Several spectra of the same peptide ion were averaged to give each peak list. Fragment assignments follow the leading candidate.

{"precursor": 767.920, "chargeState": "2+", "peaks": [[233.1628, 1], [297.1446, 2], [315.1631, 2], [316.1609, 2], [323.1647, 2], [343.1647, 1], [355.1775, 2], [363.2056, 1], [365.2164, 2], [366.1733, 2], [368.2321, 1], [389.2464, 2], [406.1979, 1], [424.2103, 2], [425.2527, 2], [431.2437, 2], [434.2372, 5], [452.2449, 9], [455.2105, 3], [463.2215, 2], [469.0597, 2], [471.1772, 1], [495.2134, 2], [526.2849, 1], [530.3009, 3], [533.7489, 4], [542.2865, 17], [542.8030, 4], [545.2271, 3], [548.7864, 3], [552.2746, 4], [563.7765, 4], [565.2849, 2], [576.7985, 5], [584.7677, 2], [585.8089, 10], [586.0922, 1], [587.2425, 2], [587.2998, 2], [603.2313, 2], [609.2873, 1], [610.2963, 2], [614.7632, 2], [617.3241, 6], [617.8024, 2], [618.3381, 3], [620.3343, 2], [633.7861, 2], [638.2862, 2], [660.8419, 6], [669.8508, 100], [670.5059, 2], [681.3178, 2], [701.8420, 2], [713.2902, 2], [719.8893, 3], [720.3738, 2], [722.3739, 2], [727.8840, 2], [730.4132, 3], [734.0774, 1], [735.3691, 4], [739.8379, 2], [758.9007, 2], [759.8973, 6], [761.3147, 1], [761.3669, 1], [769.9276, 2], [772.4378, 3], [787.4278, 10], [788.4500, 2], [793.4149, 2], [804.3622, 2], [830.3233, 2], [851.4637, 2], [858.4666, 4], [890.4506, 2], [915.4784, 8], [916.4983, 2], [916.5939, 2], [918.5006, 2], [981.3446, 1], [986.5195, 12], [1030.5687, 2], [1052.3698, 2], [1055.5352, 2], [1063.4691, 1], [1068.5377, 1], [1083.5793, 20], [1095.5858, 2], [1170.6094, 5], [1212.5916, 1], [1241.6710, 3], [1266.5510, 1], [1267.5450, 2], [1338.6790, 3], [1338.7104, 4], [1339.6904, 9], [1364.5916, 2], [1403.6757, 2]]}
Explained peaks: int SVQ 315.1631, b4 365.2164, int PASPA 424.2103, y3 431.2437, b5-H2O 434.2372, b5 452.2449, y4 530.3009, y11++ 542.2865, y12-H2O++ 576.7985, y12++ 585.8089, y5 617.3241, y5 iso1 618.3381, b7 620.3343, y14-H2O++ 660.8419, y14++ 669.8508, y6 730.4132, precursor-H2O++ 758.9007, y7 787.4278, y8 858.4666, y9 915.4784, b11 918.5006, y10 986.5195, y11 1083.5793, y12 1170.6094, y13 1241.6710, y14 1338.7104
Sequence: PVPASPAGAGLSVQQR [secure]
PTMs: none; Elemental formula: C66H111N21O21; Calculated mass: 1533.8263 Da; Share of listed intensity explained: 61%; Bond coverage: 12 of 15; Stretches of unproven order: P1-V2, Q14-R16

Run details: The sample under study is from Zea mays. Precursor fragmentation: CID.